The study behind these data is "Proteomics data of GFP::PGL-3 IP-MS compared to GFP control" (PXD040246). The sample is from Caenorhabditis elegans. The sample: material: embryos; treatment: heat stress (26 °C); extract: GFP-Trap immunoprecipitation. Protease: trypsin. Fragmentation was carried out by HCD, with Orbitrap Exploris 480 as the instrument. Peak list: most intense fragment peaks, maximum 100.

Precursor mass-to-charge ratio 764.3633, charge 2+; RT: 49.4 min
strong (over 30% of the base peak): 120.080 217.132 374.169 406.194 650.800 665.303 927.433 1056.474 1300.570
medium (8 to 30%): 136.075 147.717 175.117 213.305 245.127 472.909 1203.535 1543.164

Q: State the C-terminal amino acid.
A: R, that is, arginine.

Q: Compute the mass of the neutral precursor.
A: Take the m/z, subtract 1.00728, multiply what remains by 2, and you get 1526.712 Da.

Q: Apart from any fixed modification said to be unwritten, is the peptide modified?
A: Yes. Modification entry: carbamidomethylation on C12.

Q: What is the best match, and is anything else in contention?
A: LNPFEYVSATAC[+57.0215]R
Posterior probability: 99%

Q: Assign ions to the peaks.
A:
120.080  imm F
136.075  imm Y
175.117  y1
217.132  PF-CO internal
245.127  PF internal
374.169  PFE internal
650.800  y11++
665.303  y6
927.433  y8
1056.474  y9
1203.535  y10

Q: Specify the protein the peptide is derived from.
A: SWI/SNF complex subunit SMARCC2 (swsn-1, H8ESF3), residues 134 to 146.

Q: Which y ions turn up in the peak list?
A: y1, y6, y8, y9, y10 and y11.